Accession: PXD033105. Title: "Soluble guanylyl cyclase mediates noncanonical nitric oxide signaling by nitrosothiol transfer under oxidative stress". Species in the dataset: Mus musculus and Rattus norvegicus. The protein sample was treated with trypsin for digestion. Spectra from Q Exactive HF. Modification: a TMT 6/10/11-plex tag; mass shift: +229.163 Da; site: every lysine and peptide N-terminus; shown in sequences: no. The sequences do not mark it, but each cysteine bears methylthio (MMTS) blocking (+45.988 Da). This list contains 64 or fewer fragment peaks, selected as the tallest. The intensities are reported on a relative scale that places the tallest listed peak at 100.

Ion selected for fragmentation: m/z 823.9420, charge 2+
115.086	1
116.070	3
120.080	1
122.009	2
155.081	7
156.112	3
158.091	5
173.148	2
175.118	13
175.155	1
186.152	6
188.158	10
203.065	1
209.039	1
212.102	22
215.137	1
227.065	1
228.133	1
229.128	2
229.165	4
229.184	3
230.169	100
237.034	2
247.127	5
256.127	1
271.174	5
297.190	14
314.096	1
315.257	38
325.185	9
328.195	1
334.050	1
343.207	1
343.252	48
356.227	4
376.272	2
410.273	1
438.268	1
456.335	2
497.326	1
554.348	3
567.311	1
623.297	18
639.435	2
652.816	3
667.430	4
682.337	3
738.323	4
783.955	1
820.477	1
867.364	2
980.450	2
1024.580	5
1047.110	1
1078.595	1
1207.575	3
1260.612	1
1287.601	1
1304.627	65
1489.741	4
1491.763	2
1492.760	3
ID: IPGGIIEDSCVLR
Assignment confidence: very strong, 99%
Calculated mass: 1645.8734 Da
Precursor mass error: -2.4 ppm
Explained intensity: 80%
Cleavages seen: 10 of 12
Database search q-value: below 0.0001
Precursor neutral mass: 1645.869 Da
Order not fixed by the main ion series: S9-C10, V11-L12
Explained peaks:
* 155.081 = internal PG
* 158.091 = y1-NH3
* 175.118 = y1
* 203.065 = internal DS
* 209.039 = internal SC-CO
* 212.102 = internal PGG
* 228.133 = internal GGI
* 230.169 = cleaved tag
* 237.034 = internal SC
* 271.174 = y2-NH3
* 315.257 = a1
* 325.185 = internal PGGI
* 343.252 = b1
* 438.268 = internal PGGII
* 497.326 = b3
* 554.348 = b4
* 567.311 = internal PGGIIE
* 623.297 = y5
* 639.435 = a5
* 652.816 = y12^2+
* 667.430 = b5
* 738.323 = y6
* 867.364 = y7
* 980.450 = y8
* 1024.580 = b8
* 1207.575 = y11
* 1260.612 = b10
* 1287.601 = y12-NH3
* 1304.627 = y12